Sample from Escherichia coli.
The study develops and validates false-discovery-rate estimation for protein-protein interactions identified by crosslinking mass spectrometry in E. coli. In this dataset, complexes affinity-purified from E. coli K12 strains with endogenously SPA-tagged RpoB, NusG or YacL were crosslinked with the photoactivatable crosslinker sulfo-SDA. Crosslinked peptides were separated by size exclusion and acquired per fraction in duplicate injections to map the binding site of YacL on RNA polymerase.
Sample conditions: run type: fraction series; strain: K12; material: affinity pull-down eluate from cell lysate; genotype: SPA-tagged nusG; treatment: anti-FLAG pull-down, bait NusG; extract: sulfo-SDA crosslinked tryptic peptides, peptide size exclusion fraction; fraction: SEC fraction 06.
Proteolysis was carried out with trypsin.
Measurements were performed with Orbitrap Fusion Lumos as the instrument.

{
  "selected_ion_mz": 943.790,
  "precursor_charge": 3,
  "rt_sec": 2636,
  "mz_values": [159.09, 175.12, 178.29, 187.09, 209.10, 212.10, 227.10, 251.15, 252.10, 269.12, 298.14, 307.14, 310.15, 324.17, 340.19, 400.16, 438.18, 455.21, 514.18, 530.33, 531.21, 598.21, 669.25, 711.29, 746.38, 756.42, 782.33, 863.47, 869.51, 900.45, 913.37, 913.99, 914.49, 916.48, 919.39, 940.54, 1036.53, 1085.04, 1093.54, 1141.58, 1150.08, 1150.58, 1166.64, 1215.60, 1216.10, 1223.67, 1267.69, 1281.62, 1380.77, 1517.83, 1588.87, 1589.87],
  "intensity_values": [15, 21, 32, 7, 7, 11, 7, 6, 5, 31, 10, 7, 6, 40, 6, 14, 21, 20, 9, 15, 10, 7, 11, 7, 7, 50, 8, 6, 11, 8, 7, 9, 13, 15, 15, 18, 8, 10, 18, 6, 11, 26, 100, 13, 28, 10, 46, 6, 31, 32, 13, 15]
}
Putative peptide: GPNMMIDEDTHAHLTPEAIPELLER [99%]
Formula: C121H193N33O41S2 | Theoretical neutral mass: 2828.3473 Da | Intensity explained: 70% | Cleavages seen: 16 of 24 | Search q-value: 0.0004 | Taxon: Escherichia coli | Residues whose order the peaks leave open: G1-N3, D7-D9, P16-E17, P20-E21, L22-E24
Peak identities: [(175.12, "y1"), (209.10, "internal-HA"), (212.10, "internal-PN"), (227.10, "internal-PE"), (251.15, "internal-HL"), (252.10, "b3-NH3"), (269.12, "b3"), (298.14, "internal-PEA"), (310.15, "internal-THA"), (340.19, "internal-IPE"), (400.16, "b4"), (514.18, "b5-NH3"), (530.33, "y4"), (531.21, "b5"), (756.42, "y6"), (863.47, "y15(2+)"), (869.51, "y7"), (913.99, "y16(2+)"), (914.49, "y16(2+) 13C"), (940.54, "y8"), (1085.04, "y19-NH3(2+)"), (1093.54, "y19(2+)"), (1150.08, "y20(2+)"), (1150.58, "y20(2+) 13C"), (1166.64, "y10"), (1215.60, "y21(2+)"), (1216.10, "y21(2+) 13C"), (1267.69, "y11"), (1380.77, "y12"), (1517.83, "y13"), (1588.87, "y14"), (1589.87, "y14 13C")]